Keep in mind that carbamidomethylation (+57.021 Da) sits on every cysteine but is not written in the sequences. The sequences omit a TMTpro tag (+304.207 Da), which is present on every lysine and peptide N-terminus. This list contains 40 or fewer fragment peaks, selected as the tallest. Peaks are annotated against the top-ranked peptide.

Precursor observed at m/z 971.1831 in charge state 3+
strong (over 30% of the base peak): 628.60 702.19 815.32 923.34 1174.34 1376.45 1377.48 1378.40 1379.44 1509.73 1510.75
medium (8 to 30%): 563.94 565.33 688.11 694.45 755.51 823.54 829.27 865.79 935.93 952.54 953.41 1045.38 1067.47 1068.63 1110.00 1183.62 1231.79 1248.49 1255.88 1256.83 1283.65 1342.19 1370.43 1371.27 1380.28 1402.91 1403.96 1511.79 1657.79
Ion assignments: [(563.94, "b4++"), (565.33, "y2+"), (628.60, "b5++"), (694.45, "y3+"), (702.19, "b6++"), (755.51, "y10++"), (815.32, "b8++"), (823.54, "y4+"), (829.27, "y11++"), (865.79, "b9++"), (923.34, "b10++"), (952.54, "y5+"), (953.41, "y5+ M+1"), (1045.38, "b12++"), (1067.47, "y6+"), (1110.00, "b13++"), (1174.34, "b14++"), (1255.88, "b5+"), (1256.83, "b5+ M+1"), (1283.65, "y8+"), (1402.91, "b6+"), (1403.96, "b6+ M+1"), (1509.73, "y10+"), (1510.75, "y10+ M+1")]
Best candidate: IKIYEFPETDDEEENK - firm, 99%
PTMs: only the fixed ones
Chemical formula: C112[13C]21H206N22[15N]6O43
Mass error: -1.6 ppm
Bonds covered: 10 of 15
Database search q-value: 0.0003
Residues the ladder does not order: I1-Y4, P7-E8, N15-K16

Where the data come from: The sample derives from Homo sapiens. HEK293T lysate mixed with EGTA, CaCl2, MgCl2 or both, heated 42-62 °C, soluble fraction collected; reduced, alkylated, SP3 cleanup, LysC/trypsin digestion, TMTpro labelling, fractionation; Orbitrap Eclipse LC-MS/MS. Recorded for this sample: strain: HEK293T; material: cell lysate, soluble fraction after heating; treatment: thermal gradient 42-62 °C (PISA); fraction: 3. Cleaved with trypsin. Acquisition details: instrument Orbitrap Eclipse, fragmentation CID. Expect fragment mass errors of up to 0.5 m/z.